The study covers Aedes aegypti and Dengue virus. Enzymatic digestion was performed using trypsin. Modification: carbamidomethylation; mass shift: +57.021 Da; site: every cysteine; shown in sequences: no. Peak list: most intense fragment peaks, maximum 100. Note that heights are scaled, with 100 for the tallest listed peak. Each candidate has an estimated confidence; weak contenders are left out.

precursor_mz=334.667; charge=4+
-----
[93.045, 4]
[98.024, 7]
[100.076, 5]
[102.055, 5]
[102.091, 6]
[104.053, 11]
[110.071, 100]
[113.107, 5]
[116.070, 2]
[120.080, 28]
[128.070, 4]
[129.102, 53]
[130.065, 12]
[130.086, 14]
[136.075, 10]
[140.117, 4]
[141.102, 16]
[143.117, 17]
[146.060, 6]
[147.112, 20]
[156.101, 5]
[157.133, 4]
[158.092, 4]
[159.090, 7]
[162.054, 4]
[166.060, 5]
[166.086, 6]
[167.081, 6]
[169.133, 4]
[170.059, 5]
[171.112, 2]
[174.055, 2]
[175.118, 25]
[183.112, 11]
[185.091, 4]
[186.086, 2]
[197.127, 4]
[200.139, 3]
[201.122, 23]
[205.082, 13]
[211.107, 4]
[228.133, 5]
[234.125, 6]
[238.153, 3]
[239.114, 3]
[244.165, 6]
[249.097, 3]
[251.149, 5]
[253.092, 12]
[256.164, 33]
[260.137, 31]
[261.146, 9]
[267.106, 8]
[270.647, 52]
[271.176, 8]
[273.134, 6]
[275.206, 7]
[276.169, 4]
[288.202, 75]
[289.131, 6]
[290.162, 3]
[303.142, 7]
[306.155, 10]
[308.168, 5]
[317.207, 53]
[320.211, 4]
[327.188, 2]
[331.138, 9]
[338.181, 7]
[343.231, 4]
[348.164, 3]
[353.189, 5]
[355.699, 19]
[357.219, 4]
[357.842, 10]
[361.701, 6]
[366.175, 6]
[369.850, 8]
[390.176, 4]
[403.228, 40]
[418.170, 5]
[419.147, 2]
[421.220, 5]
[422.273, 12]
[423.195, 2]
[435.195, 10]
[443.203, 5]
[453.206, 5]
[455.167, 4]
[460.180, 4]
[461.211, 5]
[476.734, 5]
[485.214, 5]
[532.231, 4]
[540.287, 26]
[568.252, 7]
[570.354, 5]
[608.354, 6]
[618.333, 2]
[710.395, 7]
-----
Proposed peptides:
1) DIHEMGLHDLR (0.99)
Matched intensity: 41% | Residues the ladder does not order: D1-I2
What each peak is: imm(E) = 102.06; imm(M) = 104.05; imm(H) = 110.07; y1-NH3 = 158.09; y1 = 175.12; a2 = 201.12; b2-H2O = 211.11; y4²⁺ = 270.65; y2-NH3 = 271.18; y2 = 288.20; int(GLH) = 308.17; y5²⁺ = 327.19; a3 = 338.18; b3-H2O = 348.16; y6²⁺ = 355.70; b3 = 366.18; y9³⁺ = 369.85; y3 = 403.23; y7²⁺ = 421.22; int(GLHD) = 423.20; int(HEMG) = 455.17; y8-H2O²⁺ = 476.73; y4 = 540.29; y6 = 710.40